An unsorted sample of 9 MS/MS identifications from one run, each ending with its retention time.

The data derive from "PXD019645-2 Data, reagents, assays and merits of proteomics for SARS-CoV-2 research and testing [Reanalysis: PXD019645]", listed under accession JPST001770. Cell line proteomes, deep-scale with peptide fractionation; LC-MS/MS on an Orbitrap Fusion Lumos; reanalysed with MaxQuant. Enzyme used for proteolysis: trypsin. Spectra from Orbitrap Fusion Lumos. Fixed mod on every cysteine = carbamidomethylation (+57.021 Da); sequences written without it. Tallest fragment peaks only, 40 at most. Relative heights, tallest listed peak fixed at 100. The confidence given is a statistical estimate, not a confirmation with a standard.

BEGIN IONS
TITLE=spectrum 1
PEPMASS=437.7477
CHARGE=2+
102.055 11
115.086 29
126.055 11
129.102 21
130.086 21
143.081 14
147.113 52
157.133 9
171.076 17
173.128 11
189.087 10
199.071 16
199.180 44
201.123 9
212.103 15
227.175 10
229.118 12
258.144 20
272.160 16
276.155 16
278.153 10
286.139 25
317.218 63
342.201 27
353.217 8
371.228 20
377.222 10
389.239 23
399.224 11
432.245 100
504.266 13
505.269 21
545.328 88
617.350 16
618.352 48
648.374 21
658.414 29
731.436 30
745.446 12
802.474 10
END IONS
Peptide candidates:
#1 EKIDLEK	very likely
Peak annotations: a_1 102.06 | y_1-18 129.10 | y_1-17 130.09 | y_1 147.11 | b_2 258.14 | y_2 276.16 | internal IDL 342.20 | b_3-18 353.22 | b_3 371.23 | y_3 389.24 | y_4 504.27 | y_5 617.35 | y_6 745.45
Further peaks fit a co-eluting peptide: ESLIDGIK, charge 2, m/z 437.75; its peaks: y_3 317.22 | y_4 432.25 | y_5 545.33 | y_6 658.41
Elution time: 9.6 minutes

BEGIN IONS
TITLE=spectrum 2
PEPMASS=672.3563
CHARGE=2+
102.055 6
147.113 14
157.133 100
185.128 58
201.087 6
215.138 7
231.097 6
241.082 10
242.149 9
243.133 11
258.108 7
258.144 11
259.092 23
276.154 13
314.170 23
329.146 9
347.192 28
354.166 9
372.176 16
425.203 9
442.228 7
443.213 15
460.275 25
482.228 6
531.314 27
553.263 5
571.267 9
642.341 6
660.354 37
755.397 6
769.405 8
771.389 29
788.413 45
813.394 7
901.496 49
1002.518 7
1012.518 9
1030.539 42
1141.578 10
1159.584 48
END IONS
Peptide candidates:
#1 ALEELQEALAEK	near certain
Peak annotations: immonium E 102.06 | y_1 147.11 | a_2 157.13 | b_2 185.13 | internal EA 201.09 | internal LE-28 215.14 | internal EE-28 231.10 | internal EE-18 241.08 | internal LQ 242.15 | internal LE 243.13 | internal QE 258.11 | y_2-18 258.14 | internal EE 259.09 | y_2 276.15 | b_3 314.17 | internal QEA 329.15 | y_3 347.19 | internal LEE-18 354.17 | internal LEE 372.18 | b_4-18 425.20 | internal LQEA 442.23 | b_4 443.21 | y_4 460.28 | y_5 531.31 | y_6-18 642.34 | y_6 660.35 | y_7-17 771.39 | y_7 788.41 | b_7 813.39 | y_8 901.50 | y_9 1030.54 | y_10-18 1141.58 | y_10 1159.58
Elution time: 11.8 minutes

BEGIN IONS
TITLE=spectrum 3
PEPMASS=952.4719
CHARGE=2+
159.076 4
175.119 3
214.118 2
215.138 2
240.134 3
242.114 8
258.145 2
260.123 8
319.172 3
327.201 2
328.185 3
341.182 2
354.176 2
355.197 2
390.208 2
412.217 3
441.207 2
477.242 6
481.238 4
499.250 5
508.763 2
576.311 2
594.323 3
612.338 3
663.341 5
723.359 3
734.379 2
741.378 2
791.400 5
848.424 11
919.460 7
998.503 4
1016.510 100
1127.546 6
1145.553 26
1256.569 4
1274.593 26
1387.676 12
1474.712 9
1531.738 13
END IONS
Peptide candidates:
#1 TGTLGSLEEPAGGASVSAGSR	near certain
Peak annotations: b_2 159.08 | y_1 175.12 | internal TL 215.14 | internal LGS-18 240.13 | b_3-18 242.11 | internal LGS 258.15 | b_3 260.12 | y_3 319.17 | internal PAGGA 354.18 | b_4-18 355.20 | y_4 390.21 | b_5-18 412.22 | internal PAGGAS 441.21 | y_5 477.24 | b_6-18 499.25 | y_12^2 508.76 | y_6 576.31 | b_7-18 612.34 | y_7 663.34 | y_8 734.38 | b_8-18 741.38 | y_9 791.40 | y_10 848.42 | y_11 919.46 | y_12-18 998.50 | y_12 1016.51 | y_13-18 1127.55 | y_13 1145.55 | y_14-18 1256.57 | y_14 1274.59 | y_15 1387.68 | y_16 1474.71 | y_17 1531.74
Elution time: 9.3 minutes

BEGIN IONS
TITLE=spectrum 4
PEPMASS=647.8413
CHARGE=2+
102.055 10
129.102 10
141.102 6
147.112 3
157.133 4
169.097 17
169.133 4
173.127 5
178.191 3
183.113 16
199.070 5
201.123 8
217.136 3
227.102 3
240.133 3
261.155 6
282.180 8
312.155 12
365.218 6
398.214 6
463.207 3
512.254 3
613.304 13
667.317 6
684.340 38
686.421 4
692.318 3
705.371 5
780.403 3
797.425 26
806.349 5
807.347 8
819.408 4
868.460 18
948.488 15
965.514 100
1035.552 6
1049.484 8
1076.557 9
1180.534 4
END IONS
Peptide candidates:
#1 LSEPAIATNHNK	near certain
Peak annotations: immonium E 102.06 | y_1-18 129.10 | internal PA-28 141.10 | y_1 147.11 | internal PA 169.10 | a_2 173.13 | b_2-18 183.11 | b_2 201.12 | internal EP 227.10 | y_2 261.16 | internal PAI 282.18 | b_3-18 312.16 | y_3 398.21 | y_4 512.25 | y_5 613.30 | y_6-17 667.32 | y_6 684.34 | y_7-17 780.40 | y_7 797.43 | y_8 868.46 | y_9-17 948.49 | y_9 965.51
Elution time: 5.0 minutes

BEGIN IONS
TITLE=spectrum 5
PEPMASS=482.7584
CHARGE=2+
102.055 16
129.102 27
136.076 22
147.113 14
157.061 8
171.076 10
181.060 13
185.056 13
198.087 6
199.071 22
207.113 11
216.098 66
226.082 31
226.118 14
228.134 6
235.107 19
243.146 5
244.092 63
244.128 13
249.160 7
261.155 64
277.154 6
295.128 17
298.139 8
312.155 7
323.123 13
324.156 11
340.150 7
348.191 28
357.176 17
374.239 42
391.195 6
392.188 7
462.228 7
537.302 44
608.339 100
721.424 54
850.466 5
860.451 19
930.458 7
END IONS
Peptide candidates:
#1 NEIAYLNK	near certain
Peak annotations: immonium E 102.06 | y_1-18 129.10 | immonium Y 136.08 | y_1 147.11 | internal AY-28 207.11 | a_2 216.10 | b_2-18 226.08 | internal LN 228.13 | internal AY 235.11 | y_2-18 243.15 | b_2 244.09 | y_2-17 244.13 | internal YL-28 249.16 | y_2 261.16 | internal YL 277.15 | b_3-17 340.15 | internal IAY 348.19 | b_3 357.18 | y_3 374.24 | internal YLN 391.20 | y_4 537.30 | y_5 608.34 | y_6 721.42 | y_7 850.47
Elution time: 7.1 minutes

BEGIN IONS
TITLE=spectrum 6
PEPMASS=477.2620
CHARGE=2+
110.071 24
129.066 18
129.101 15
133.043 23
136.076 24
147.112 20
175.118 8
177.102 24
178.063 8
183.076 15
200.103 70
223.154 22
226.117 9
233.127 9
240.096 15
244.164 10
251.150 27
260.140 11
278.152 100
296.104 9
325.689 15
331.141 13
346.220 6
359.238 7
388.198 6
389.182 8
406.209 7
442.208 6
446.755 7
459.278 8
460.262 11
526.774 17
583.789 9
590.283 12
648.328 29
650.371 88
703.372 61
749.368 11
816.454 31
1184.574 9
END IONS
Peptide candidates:
#1 HLLTGQER	near certain
Peak annotations: immonium H 110.07 | y_1 175.12 | a_2 223.15 | b_2 251.15 | b_6^2 325.69 | b_3-18 346.22 | y_5 590.28 | b_6 650.37 | y_6 703.37 | y_7 816.45
Elution time: 3.4 minutes

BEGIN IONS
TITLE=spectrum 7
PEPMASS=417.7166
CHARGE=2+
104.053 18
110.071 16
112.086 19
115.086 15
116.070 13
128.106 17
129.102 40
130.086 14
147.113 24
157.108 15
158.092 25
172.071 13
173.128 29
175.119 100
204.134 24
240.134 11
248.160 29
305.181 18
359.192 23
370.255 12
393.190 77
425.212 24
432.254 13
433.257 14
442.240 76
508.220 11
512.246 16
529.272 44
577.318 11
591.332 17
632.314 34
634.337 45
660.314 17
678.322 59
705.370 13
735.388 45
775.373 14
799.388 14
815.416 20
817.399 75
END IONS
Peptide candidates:
#1 RGLDSMR	near certain
Peak annotations: immonium M 104.05 | immonium R-17 112.09 | y_1-18 157.11 | y_1-17 158.09 | y_1 175.12 | y_3 393.19 | b_4-17 425.21 | b_4 442.24 | y_4 508.22 | b_5-17 512.25 | b_5 529.27 | a_6 632.31 | b_6 660.31 | y_6 678.32
Elution time: 3.6 minutes

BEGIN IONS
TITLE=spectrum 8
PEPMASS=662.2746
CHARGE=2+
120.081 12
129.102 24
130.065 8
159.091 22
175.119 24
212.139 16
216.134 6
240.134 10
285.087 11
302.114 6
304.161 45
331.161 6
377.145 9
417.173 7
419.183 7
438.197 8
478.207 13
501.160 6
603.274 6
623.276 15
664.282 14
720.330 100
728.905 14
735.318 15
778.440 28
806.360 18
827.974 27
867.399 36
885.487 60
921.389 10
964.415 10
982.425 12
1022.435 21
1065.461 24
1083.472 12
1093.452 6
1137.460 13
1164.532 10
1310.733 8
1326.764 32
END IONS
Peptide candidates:
#1 WDTDAAWGMDR	near certain
Peak annotations: immonium W 159.09 | y_1 175.12 | b_2 302.11 | y_4 478.21 | y_5 664.28 | y_6 735.32 | y_7 806.36 | y_8 921.39 | y_9 1022.44 | y_10 1137.46
Elution time: 11.2 minutes

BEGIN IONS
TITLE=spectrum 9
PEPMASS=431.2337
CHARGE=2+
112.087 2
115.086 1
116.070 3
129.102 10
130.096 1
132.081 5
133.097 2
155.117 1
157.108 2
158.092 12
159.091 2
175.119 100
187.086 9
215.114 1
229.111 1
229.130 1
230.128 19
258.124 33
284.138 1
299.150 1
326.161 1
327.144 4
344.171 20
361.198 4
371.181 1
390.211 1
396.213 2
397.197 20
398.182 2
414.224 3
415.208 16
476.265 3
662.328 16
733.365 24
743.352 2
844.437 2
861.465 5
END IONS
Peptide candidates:
#1 KAGEMLGR	near certain
Peak annotations: immonium R-17 112.09 | y_1-18 157.11 | y_1-17 158.09 | y_1 175.12 | y_2-17 215.11 | y_4 476.27 | y_6 662.33 | y_7 733.37 | p 861.47
Elution time: 2.9 minutes